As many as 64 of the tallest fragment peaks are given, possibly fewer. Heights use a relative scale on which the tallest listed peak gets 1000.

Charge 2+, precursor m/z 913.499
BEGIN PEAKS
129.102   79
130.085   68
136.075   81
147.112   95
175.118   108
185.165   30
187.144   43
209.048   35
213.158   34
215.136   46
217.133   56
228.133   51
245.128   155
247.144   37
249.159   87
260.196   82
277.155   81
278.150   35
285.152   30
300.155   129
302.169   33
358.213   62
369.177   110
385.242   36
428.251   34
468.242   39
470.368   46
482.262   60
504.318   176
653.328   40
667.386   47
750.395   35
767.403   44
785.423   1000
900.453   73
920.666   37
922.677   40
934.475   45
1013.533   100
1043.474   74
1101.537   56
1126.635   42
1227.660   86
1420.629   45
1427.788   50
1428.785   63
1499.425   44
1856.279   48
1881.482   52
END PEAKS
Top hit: ADIVSLTLLDPGTNQLR (prob. 99%)
Calculated mass: 1824.9945 Da
Bond coverage: 8 of 16
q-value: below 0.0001
From protein: Sigma-54 dependent transcriptional regulator (NITMOv2_0015, A0A0K2G6I8)
Measured neutral mass: 1824.983 Da
Residues the ladder does not order: A1-I3, S5-L6, P11-L16
Peak labels: 175.118 [y1] | 185.165 [IV-CO internal] | 187.144 [LT-CO internal] | 213.158 [IV internal] | 215.136 [LT internal] | 300.155 [b3] | 302.169 [SLT internal] | 468.242 [b5-H2O] | 767.403 [y7-H2O] | 785.423 [y7] | 900.453 [y8] | 1013.533 [y9] | 1126.635 [y10] | 1227.660 [y11] | 1427.788 [y13] | 1428.785 [y13 13C]

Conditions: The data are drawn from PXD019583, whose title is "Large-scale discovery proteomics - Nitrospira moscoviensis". Sample source (organism): Nitrospira moscoviensis. Recorded for this sample: run type: fraction series; strain: M-1; genome: NZ_CP011801.1; material: cells; medium: NOB mineral salts medium with nitrite; setting: membrane bioreactor, steady state; extract: soluble protein fraction, high pH reversed-phase fractionated; fraction: high pH fraction 8. The digestion used trypsin. The instrument was Q Exactive.